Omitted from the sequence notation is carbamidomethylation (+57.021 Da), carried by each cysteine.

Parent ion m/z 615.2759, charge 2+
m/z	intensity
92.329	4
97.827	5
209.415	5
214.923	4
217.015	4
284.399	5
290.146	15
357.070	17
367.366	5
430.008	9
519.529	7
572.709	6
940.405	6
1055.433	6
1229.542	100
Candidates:
* RGLHCNSDDR (60%)
* something unlisted (40%)
Observed mass: 1228.537 Da
Ion assignments: 290.146 [y2] | 940.405 [b8] | 1055.433 [b9] | 1229.542 [precursor]

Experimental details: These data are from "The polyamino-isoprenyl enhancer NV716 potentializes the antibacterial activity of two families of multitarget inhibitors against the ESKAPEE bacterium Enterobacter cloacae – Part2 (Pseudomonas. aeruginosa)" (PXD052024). Source species: Pseudomonas aeruginosa BWHPSA046. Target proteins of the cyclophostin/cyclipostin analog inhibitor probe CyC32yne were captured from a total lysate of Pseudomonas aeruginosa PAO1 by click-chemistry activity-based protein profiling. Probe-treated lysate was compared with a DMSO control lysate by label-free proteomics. The sample: strain: PAO1; material: total cell lysate; extract: streptavidin enrichment of desthiobiotin-clicked proteins. The protease used was trypsin. Which instrument? Q Exactive Plus. Note that fragments of known charge are reported as if singly charged.